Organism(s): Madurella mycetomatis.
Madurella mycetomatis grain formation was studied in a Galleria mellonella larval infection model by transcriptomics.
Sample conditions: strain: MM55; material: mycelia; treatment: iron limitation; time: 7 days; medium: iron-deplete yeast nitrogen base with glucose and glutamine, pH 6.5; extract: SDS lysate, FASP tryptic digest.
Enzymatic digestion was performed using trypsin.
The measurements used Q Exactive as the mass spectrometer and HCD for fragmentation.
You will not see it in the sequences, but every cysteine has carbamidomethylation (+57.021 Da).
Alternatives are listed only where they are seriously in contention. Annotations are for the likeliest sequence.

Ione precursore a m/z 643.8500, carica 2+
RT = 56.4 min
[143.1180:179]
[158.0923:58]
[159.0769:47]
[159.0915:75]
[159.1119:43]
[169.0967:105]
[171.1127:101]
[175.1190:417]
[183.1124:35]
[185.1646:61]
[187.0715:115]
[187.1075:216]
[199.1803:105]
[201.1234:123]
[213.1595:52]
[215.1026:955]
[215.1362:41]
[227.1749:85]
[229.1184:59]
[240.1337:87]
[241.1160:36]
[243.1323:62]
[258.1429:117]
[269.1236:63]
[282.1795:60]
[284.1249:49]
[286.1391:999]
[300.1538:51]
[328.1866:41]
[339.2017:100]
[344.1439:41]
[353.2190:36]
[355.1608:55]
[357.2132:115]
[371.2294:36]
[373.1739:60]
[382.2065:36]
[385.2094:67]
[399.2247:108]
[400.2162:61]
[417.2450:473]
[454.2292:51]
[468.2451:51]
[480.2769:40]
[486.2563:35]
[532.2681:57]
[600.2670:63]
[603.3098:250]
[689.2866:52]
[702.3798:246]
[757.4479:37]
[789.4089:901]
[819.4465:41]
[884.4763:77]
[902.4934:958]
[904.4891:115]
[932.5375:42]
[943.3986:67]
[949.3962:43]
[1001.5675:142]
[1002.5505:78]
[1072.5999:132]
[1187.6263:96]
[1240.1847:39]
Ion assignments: 175.1190: y1+, 417.2450: y3+, 532.2681: y4+, 603.3098: y5+, 702.3798: y6+, 789.4089: y7+, 902.4934: y8+, 1001.5675: y9+, 1072.5999: y10+, 1187.6263: y11+, 215.1026: b2+, 286.1391: b3+, 385.2094: b4+, 158.0923: y1-NH3+, 400.2162: y3-NH3+, 884.4763: y8-H2O+, 480.2769: b5-H2O+, 187.1075: a2+, 258.1429: a3+, 357.2132: a4+, 143.1180: int. AV-CO, 159.0769: int. DA-CO, 171.1127: int. AV, 183.1124: int. LS-H2O, 185.1646: int. VL-CO, 187.0715: int. DA, 201.1234: int. LS, 213.1595: int. VL, 229.1184: int. DL, 243.1323: int. LE, 300.1538: int. ADL, 371.2294: int. AVLS, 373.1739: int. SVAD, 399.2247: int. DAVL
Possible identities:
1. VDAVLSVADLER: secure
Modified residues: none; Molecular formula: C55H95N15O20; Calculated monoisotopic mass: 1285.6878 Da; Precursor error: -1.8 ppm; Backbone bonds with an ion: 10 of 11; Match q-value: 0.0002; Source protein: T-complex protein 1 subunit epsilon (MMYC01_200049, A0A150AS76); Position in protein: 195-206; Precursor neutral mass: 1285.685 Da; Specificity: one end was not made by the enzyme